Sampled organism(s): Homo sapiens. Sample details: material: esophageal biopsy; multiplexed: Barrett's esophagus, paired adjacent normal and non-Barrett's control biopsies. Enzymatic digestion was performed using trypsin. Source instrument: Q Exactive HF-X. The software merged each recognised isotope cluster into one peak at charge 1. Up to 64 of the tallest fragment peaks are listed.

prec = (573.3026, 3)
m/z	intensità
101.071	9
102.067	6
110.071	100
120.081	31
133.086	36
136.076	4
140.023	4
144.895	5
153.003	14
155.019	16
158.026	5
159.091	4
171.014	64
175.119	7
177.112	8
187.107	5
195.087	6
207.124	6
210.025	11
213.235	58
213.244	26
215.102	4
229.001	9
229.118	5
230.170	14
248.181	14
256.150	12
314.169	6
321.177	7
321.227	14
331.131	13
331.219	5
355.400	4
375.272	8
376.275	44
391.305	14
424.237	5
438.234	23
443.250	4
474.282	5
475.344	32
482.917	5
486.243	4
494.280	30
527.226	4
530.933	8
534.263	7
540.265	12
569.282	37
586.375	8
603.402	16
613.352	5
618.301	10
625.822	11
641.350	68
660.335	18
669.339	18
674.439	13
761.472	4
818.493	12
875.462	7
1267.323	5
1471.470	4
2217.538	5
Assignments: y1 at 175.119 | y7 at 875.462 | y7++ at 438.234 | b8++ at 641.350 | F immonium at 120.081 | Y immonium at 136.076 | tag ion at 230.170
Suggested sequence: [TMT6plex]-YFRM[Oxidation]PELVDFR - moderate, 80%